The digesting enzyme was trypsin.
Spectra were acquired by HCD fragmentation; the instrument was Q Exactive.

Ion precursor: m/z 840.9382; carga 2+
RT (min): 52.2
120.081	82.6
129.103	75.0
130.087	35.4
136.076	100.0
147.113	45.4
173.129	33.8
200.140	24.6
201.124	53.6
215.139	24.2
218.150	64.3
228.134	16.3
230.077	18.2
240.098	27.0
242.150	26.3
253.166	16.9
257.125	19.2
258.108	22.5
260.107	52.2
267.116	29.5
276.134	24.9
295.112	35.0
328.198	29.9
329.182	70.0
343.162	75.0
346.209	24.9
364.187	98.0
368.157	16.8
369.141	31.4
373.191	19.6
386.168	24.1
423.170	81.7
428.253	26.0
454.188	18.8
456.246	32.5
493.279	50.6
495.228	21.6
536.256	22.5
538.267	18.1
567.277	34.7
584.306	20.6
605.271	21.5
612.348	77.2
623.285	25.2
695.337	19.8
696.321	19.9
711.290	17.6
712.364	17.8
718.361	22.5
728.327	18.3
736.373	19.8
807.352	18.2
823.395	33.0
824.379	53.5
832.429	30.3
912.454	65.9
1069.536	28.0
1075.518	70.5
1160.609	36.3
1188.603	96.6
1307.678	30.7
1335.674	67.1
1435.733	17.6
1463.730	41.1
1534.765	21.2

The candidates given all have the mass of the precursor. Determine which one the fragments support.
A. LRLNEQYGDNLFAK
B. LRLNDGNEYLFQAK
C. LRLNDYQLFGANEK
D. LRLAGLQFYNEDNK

The answer is B.

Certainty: 99%
Fragment ions: Y immonium = 136.076, b_10+ = 1188.603, F immonium = 120.081, b_5+ = 612.348, y_1-H2O+ = 129.103, internal-LND = 343.162, b_9+ = 1075.518, y_3-NH3+ = 329.182, b_11+ = 1335.674, b_8+ = 912.454, y_2+ = 218.150, y_2-NH3+ = 201.124, y_4+ = 493.279, y_1+ = 147.113, b_12+ = 1463.730, a_10+ = 1160.609, y_1-NH3+ = 130.087, a_11+ = 1307.678, precursor-NH3++ = 832.429, y_3-H2O+ = 328.198, y_9+ = 1069.536, y_3+ = 346.209, internal-FQ = 276.134, y_2-H2O+ = 200.140, b_13+ = 1534.765, internal-ND = 230.077, b_9++ = 538.267, a_12+ = 1435.733, b_2-NH3+ = 253.166, internal-LN = 228.134